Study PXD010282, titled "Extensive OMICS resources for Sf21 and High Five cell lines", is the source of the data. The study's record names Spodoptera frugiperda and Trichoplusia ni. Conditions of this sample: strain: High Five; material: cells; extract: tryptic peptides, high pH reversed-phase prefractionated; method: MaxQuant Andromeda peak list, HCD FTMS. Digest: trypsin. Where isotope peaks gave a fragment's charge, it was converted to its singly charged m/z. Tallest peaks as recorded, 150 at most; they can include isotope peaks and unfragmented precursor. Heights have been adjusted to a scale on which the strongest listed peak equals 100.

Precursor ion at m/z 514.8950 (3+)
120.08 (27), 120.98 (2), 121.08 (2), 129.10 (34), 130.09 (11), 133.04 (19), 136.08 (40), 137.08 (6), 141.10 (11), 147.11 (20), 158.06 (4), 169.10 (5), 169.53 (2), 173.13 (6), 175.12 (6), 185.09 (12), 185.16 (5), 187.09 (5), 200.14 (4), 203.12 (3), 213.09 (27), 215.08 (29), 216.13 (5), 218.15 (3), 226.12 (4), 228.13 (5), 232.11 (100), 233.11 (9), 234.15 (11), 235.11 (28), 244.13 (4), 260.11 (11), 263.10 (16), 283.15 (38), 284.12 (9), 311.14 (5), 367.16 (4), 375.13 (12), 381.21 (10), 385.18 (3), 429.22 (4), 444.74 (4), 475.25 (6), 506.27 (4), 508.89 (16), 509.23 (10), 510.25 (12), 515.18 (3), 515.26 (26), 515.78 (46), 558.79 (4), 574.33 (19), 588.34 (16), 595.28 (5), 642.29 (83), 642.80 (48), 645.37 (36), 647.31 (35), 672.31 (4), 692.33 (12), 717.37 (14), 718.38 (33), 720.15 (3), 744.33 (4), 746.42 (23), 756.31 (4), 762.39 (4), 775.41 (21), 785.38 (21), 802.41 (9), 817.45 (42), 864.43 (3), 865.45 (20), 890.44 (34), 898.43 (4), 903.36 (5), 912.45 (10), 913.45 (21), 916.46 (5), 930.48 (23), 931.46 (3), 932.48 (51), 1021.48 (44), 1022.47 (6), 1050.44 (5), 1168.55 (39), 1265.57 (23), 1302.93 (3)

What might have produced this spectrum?
C[Carbamidomethyl]VDFMDKHEFSK (confidence 0.99)

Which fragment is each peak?
232.11 a2 | 642.29 y10++ | 1021.48 y8 | 1168.55 y9 | 647.31 y5 | 890.44 y7 | 129.10 y1-H2O | 235.11 internal FS | 120.08 immonium F | 1265.57 y10-H2O | 775.41 y6 | 147.11 y1 | 133.04 a1 | 508.89 precursor-H2O+++ | 263.10 internal DF | 375.13 b3 | 130.09 y1-NH3 | 234.15 y2 | 260.11 b2 | 381.21 y3 | 509.23 precursor-H2O+++ isotope | 233.11 a2 isotope | 216.13 y2-H2O | 244.13 internal DK | 121.08 immonium F isotope

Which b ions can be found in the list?
b2 and b3.

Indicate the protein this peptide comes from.
Uncharacterized protein LOC113494674 (LOC113494674, A0A7E5VKN5, Trichoplusia ni), residues 505 to 516.

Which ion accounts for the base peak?
m/z 232.11 is identified as a2, representing the first 2 residues (CV), charge 1+, minus CO.